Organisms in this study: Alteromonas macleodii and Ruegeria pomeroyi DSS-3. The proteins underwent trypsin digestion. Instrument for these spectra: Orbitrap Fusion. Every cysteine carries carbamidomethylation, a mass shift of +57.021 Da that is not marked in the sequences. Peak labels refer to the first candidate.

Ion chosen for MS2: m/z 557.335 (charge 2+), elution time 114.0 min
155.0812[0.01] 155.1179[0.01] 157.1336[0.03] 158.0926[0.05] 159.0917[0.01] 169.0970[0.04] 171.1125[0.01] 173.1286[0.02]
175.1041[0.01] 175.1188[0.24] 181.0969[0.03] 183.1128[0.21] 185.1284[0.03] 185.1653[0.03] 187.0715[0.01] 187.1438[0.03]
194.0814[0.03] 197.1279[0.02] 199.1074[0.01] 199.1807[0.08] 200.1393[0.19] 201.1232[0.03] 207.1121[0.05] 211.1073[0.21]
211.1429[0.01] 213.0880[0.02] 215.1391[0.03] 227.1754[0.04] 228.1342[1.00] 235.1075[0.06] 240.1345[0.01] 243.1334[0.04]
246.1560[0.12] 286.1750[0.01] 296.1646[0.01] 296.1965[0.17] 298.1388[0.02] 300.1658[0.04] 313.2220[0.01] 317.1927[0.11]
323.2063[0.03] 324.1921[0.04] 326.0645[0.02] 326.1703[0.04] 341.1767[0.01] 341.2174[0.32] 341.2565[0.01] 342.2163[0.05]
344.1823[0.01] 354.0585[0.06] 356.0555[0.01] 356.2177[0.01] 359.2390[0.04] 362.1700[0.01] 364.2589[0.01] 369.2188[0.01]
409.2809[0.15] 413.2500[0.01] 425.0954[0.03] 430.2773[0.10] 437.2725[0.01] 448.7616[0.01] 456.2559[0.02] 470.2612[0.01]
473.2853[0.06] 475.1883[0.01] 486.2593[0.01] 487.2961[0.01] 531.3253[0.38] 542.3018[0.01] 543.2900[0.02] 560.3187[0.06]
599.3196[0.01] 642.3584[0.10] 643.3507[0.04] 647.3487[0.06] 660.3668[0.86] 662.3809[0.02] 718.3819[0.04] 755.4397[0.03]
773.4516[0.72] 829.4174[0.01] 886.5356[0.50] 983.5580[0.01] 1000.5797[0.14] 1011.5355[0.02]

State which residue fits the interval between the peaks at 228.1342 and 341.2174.
Measured gap 113.0832 versus residue mass 113.0841: a match to leucine or isoleucine (L/I).

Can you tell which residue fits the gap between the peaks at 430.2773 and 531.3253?
That is a gap of 101.0480, so it matches threonine (T) (residue mass 101.0477).

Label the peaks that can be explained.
{"157.1336": "internal LA-CO", "158.0926": "y1-NH3", "175.1188": "y1", "185.1284": "internal LA", "187.1438": "internal TL-CO", "197.1279": "internal TL-H2O", "199.1807": "internal LL-CO", "200.1393": "a2", "211.1073": "b2-NH3", "215.1391": "internal TL", "227.1754": "internal LL", "228.1342": "b2", "243.1334": "internal LE", "246.1560": "y2", "286.1750": "internal TLA", "300.1658": "y3-NH3", "313.2220": "a3", "317.1927": "y3", "323.2063": "b3-H2O", "324.1921": "b3-NH3", "326.1703": "internal LET-H2O", "341.2174": "b3", "344.1823": "internal LET", "356.2177": "internal LLE", "413.2500": "y4-NH3", "430.2773": "y4", "437.2725": "b4-NH3", "470.2612": "internal NLLE", "531.3253": "y5", "642.3584": "y6-H2O", "660.3668": "y6", "755.4397": "y7-H2O", "773.4516": "y7", "886.5356": "y8", "983.5580": "y9-NH3", "1000.5797": "y9"}

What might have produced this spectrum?
LNLLETLAAR (prob. 0.99)

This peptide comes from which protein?
dihydroneopterin aldolase (SPO1362, Q5LTQ1, Ruegeria pomeroyi), residues 93 to 102.

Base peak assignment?
m/z 228.1342 corresponds to b2, i.e. the first 2 residues (LN), charge 1+.

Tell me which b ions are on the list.
b2 and b3.